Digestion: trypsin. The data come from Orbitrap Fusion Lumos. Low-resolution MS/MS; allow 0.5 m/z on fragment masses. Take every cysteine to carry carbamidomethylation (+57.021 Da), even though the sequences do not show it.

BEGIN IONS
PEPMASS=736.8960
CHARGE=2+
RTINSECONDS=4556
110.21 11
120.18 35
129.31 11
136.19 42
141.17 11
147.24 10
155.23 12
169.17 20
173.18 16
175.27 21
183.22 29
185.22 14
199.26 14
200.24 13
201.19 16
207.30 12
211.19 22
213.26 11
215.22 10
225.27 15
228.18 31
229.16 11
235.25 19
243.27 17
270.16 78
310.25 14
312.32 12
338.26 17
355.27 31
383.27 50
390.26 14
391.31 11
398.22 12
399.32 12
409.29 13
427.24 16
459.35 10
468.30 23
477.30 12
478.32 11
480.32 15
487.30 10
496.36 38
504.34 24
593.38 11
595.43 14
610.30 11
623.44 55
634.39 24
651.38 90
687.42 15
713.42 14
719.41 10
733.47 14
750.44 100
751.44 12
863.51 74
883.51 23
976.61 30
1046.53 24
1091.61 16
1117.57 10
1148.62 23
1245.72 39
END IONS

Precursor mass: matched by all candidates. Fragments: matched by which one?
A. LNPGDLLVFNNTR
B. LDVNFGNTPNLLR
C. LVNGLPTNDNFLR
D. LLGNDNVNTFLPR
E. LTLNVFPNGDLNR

Option A, LNPGDLLVFNNTR.

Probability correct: 99%
Assignments:
imm. F 120.18
y(1)+ 175.27
b(2)-NH3+ 211.19
b(2)+ 228.18
y(3)+ 390.26
b(5)-NH3+ 480.32
y(4)-NH3+ 487.30
y(4)+ 504.34
b(6)-NH3+ 593.38
b(6)+ 610.30
y(11)++ 623.44
y(5)-NH3+ 634.39
y(5)+ 651.38
y(6)+ 750.44
y(6)+ iso1 751.44
y(7)+ 863.51
y(8)+ 976.61
y(9)+ 1091.61
y(10)+ 1148.62
y(11)+ 1245.72